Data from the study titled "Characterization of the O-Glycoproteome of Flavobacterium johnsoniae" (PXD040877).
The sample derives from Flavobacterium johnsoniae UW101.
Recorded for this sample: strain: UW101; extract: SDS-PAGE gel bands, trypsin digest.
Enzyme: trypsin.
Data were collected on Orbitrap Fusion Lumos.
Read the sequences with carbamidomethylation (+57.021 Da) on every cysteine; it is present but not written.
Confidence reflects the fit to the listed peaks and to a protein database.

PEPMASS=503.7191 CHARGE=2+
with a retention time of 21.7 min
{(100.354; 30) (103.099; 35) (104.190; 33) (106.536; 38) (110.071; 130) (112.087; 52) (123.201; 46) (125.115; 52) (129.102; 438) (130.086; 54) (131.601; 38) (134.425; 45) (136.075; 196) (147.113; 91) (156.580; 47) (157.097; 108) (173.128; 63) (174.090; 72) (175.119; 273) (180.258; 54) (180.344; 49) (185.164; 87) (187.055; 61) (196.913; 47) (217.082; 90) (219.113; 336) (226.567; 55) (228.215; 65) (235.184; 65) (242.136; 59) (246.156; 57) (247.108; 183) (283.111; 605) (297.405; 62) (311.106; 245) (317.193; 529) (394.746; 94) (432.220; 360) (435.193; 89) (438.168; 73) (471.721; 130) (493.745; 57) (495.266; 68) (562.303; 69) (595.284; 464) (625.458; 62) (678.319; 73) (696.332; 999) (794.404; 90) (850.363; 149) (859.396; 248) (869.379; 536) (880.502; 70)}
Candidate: M(+15.99)YTYDAAR [almost certain]
Modifications: oxidation on M1 | Theoretical neutral mass: 1005.4226 Da | Precursor error: +1.1 ppm | Share of listed intensity explained: 54% | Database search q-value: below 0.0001 | Source protein: cellulase (Fjoh_1022, A5FL64) | Position in protein: 259-266 | Taxon: Flavobacterium johnsoniae | Observed mass: 1005.424 Da | Order not shown by the fragments: none
Assignments: immonium R-NH3 (112.087); immonium Y (136.075); y1 (175.119); y2 (246.156); b2-CH4SO (247.108); a2 (283.111); b2 (311.106); y3 (317.193); y4 (432.220); p-CH4SO++ (471.721); y5 (595.284); y6-H2O (678.319); y6 (696.332); y7 (859.396)